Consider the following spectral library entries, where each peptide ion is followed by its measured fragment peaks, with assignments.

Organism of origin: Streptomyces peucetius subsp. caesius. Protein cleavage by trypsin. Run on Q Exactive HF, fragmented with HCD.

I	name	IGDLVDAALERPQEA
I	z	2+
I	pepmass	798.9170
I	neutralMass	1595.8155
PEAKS
110.072/0.05
115.087/0.05
120.081/0.06
129.102/0.09
136.076/0.13
157.097/0.25
175.119/0.22
185.165/0.10 [int(LV-CO)]
187.072/0.18 [int(DA)]
195.077/0.05
197.129/0.05
212.103/0.20
213.087/0.04
213.161/0.06 [int(LV)]
215.140/0.05 [int(LE-CO)]
224.908/0.07
226.120/0.15 [int(PQ)]
243.134/0.17 [int(LE)]
244.133/0.06
244.166/0.05
258.110/0.07 [int(QE)]
258.146/0.10 [a3]
286.140/0.65 [b3]
300.155/0.44
301.525/0.05
304.163/0.05
325.187/0.06
328.189/0.05 [int(DLV)]
340.186/0.10
371.233/0.16
399.224/0.40 [b4]
432.221/0.06
444.210/0.12 [y4]
453.272/0.06
470.291/0.06
495.257/0.08
498.295/0.05 [b5]
545.306/0.05
567.323/0.04
600.311/0.18 [y5]
656.339/0.07
658.312/0.11
659.325/0.04
715.413/0.06
729.351/0.22 [y6]
758.400/0.05
771.405/0.04
781.427/0.06
786.378/0.20
812.466/0.04
842.438/0.33 [y7]
913.475/0.42 [y8]
984.512/0.46 [y9]
997.486/0.04
1042.525/0.07
1081.536/0.05 [y10-H2O]
1082.532/0.06 [y10-H2O isotope]
1099.538/1.00 [y10]
1099.812/0.04
1113.563/0.07
1153.617/0.11 [b11]
1177.558/0.05
1198.604/0.36 [y11]
1311.699/0.10 [y12]
Confidence: confident